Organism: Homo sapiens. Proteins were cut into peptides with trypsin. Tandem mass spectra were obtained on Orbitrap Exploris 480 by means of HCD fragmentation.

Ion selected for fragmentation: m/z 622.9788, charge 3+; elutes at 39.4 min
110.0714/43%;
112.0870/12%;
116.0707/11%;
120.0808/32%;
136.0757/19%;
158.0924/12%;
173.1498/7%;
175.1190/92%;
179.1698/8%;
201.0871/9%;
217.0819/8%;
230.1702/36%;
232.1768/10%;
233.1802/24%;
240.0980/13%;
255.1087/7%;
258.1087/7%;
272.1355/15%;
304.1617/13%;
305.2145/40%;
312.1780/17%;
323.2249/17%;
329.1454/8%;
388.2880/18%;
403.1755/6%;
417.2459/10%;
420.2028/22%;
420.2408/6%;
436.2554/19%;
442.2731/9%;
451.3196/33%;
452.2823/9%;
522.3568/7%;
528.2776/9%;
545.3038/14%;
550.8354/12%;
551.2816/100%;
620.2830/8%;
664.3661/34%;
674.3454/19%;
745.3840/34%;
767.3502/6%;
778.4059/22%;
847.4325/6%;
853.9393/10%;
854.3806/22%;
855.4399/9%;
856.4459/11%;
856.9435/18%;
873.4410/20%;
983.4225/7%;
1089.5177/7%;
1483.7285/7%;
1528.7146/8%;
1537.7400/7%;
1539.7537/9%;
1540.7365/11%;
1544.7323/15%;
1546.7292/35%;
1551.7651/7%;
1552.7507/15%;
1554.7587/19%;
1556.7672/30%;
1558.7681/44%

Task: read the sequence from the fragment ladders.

With m/z 622.9788 and charge 3+, the precursor has a neutral mass of 1865.915 Da.

y ions in order from the C-terminus, measured from water plus a proton (19.018):
y1 175.1190: +156.1012 = R
y2 304.1617: +129.0427 = E
y3 417.2459: +113.0842 = L/I
y4 545.3038: +128.0579 = Q
y5 674.3454: +129.0416 = E
y6 745.3840: +71.0386 = A
y7 873.4410: +128.0570 = Q
y9 1089.5177: +216.0767 = a gap consistent with C + L/I, or D + T, or E + S
MH+ - last y ion: 777.40 = a stretch that the mass alone does not identify

b series, read from the N-terminus, starting from a proton (1.007):
b1 436.2554: +435.2481 = M with the terminal +304.21
b2 551.2816: +115.0262 = D
b3 664.3661: +113.0845 = L/I
b4 778.4059: +114.0398 = N

What the steps support is [TMTpro]-MDLN(216.0767 Da)QAEQLER; they leave the rest open. Mass does not tell L from I, so L stands for either.

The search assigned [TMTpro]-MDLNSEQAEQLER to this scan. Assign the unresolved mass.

The gap of 216.0767 is SE, calculated 216.075.
The whole peptide comes to 1865.911 Da, against 1865.915 measured.

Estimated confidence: confident
Explained peaks: 112.0870 = immonium R-NH3 | 158.0924 = y1-NH3 | 175.1190 = y1 | 304.1617 = y2 | 305.2145 = tag ion | 329.1454 = EQA internal | 417.2459 = y3 | 436.2554 = b1 | 528.2776 = y4-NH3 | 545.3038 = y4 | 551.2816 = b2 | 664.3661 = b3 | 674.3454 = y5 | 745.3840 = y6 | 778.4059 = b4 | 847.4325 = b5-H2O | 855.4399 = y7-H2O | 873.4410 = y7 | 1089.5177 = y9 | 1546.7292 = b11-NH3